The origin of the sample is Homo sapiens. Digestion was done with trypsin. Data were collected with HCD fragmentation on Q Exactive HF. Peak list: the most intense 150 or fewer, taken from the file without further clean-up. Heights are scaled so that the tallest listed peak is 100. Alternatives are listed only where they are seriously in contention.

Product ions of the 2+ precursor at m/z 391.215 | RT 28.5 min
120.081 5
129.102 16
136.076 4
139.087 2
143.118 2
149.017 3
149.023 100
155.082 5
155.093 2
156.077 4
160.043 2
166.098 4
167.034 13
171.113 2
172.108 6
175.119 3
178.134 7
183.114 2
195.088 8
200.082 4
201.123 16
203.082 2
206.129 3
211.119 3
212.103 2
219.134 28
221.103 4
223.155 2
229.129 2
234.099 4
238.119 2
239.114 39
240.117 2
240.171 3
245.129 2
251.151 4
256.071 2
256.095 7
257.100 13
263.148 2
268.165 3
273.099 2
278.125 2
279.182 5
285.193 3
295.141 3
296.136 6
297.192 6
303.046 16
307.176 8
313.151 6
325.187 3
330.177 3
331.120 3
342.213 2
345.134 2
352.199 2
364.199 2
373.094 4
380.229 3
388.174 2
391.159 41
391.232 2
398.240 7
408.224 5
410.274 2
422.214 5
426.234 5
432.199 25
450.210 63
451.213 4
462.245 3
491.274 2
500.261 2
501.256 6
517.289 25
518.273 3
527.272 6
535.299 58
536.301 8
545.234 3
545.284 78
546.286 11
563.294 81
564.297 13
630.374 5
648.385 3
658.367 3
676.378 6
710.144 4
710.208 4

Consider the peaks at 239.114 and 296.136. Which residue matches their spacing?
gap=57.022; residue=glycine (G); residue mass=57.021

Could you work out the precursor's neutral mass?
In daltons, 780.415, from (m/z − 1.00728) × 2.

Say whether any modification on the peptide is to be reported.
No, none to report.

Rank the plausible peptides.
HTGPGILS - strong, 85%; else HTGPGLLS - very weak, 10%
The I/L forms fit the peaks equally well.

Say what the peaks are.
- 563.294: b6
- 545.284: b6-18
- 450.210: b5
- 535.299: a6
- 239.114: b2
- 219.134: y2
- 432.199: b5-18
- 201.123: y2-18
- 564.297: b6 iso1
- 546.286: b6-18 iso1
- 536.301: a6 iso1
- 313.151: internal-TGPG
- 676.378: b7
- 296.136: b3
- 422.214: a5
- 155.082: internal-GP
- 451.213: b5 iso1
- 221.103: b2-18
- 648.385: a7
- 658.367: b7-18
- 268.165: internal-PGI
- 325.187: internal-GPGI
- 211.119: a2
- 171.113: internal-GI
- 212.103: internal-GPG
- 143.118: internal-GI-28
- 240.117: b2 iso1
- 278.125: b3-18